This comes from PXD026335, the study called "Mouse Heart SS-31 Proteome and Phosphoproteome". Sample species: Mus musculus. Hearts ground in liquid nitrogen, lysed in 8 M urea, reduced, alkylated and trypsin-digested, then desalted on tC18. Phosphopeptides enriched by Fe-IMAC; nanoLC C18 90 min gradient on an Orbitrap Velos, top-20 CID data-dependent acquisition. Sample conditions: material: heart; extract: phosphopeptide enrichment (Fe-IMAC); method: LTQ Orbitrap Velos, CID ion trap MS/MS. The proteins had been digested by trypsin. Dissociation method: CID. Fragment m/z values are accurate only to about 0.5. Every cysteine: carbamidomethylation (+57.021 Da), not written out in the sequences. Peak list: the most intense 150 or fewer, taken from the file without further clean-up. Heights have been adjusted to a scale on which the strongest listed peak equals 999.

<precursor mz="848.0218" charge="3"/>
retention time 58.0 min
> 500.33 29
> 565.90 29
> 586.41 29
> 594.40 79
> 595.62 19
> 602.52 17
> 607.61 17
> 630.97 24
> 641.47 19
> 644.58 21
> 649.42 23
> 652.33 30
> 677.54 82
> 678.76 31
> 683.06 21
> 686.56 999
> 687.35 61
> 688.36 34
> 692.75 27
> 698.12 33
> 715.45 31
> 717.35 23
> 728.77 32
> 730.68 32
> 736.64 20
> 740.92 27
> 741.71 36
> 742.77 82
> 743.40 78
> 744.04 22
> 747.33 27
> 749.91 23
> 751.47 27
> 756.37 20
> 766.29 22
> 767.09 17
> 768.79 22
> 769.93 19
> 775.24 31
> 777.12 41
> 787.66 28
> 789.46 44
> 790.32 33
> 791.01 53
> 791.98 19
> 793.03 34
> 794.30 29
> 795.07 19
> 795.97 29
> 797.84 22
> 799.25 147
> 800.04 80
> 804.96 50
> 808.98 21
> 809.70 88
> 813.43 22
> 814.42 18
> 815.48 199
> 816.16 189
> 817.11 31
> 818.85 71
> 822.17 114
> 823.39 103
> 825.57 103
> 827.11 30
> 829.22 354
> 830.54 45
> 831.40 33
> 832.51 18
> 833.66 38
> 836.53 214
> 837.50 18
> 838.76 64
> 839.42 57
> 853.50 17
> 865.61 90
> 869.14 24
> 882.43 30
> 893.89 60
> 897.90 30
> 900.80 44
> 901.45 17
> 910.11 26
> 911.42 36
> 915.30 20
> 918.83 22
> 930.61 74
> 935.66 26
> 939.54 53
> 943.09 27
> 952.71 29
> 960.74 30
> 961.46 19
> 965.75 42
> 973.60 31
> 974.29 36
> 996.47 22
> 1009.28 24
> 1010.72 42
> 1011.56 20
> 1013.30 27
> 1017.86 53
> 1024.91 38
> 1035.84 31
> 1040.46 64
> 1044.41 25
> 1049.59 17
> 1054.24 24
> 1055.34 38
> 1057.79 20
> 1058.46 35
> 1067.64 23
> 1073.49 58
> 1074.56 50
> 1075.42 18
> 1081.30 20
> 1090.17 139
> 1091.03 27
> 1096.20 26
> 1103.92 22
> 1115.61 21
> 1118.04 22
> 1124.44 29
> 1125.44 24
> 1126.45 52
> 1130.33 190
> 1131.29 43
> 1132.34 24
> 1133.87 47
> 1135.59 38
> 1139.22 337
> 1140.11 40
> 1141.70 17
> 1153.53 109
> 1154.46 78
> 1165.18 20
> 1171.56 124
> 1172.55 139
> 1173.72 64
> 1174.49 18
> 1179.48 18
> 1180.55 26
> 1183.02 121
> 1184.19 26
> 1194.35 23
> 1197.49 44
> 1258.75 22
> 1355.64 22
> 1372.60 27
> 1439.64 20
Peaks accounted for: 677.54 = y13-H2O 2+, 686.56 = y13 2+, 742.77 = y14 2+, 813.43 = b7, 815.48 = precursor-H3PO4 3+, 822.17 = y16 2+, 865.61 = y17 2+, 1058.46 = b10, 1130.33 = y10 or b22-H2O 2+, 1139.22 = b22 2+, 1153.53 = b11-H2O, 1154.46 = b11-H2O isotope, 1171.56 = b11, 1355.64 = b13
Top candidate: TLSQSS[Phospho]ESGTLPSGPPGHTM[Oxidation]EVSC
Conf.: tentative, 40%
Runners-up: TLS[Phospho]QSSESGTLPSGPPGHTM[Oxidation]EVSC - speculative, 20%; TLSQS[Phospho]SESGTLPSGPPGHTM[Oxidation]EVSC - speculative, 15%; T[Phospho]LSQSSESGTLPSGPPGHTM[Oxidation]EVSC - speculative, 15%
The site of the modification is ambiguous.
Protein's organism: Mus musculus
Precursor neutral mass: 2541.044 Da